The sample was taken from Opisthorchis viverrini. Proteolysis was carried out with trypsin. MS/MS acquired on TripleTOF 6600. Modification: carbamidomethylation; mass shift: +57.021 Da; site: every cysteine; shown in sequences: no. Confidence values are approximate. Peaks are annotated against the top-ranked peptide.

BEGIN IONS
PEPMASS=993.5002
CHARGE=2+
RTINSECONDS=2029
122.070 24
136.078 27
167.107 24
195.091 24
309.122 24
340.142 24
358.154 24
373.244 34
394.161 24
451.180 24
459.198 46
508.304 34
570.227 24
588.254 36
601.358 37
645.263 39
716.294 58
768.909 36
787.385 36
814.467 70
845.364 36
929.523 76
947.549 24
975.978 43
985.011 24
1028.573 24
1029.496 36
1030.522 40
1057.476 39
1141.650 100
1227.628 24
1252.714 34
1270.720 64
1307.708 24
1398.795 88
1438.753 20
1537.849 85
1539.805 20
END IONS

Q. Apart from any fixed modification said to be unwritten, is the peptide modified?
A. None.

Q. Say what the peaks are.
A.
| m/z | ion |
|---|---|
| 136.078 | imm. Y |
| 195.091 | b2 |
| 340.142 | b3-H2O |
| 358.154 | b3 |
| 394.161 | YTE internal |
| 451.180 | YTEG internal |
| 459.198 | b4 |
| 570.227 | b5-H2O |
| 601.358 | y5 |
| 645.263 | b6 |
| 716.294 | b7 |
| 814.467 | y7 |
| 929.523 | y8 |
| 1028.573 | y9 |
| 1029.496 | a10 |
| 1057.476 | b10 |
| 1141.650 | y10 |
| 1252.714 | y11-H2O |
| 1270.720 | y11 |

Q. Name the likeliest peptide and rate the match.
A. GHYTEGAELVDNVLDVVR
ID confidence: confident, 99%

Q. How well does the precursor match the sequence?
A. With a calculated m/z of 993.5000, the error comes to +0.2 ppm.

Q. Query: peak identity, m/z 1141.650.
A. That peak, m/z 1141.650, is y10: the last 10 residues (LVDNVLDVVR), charge 1+.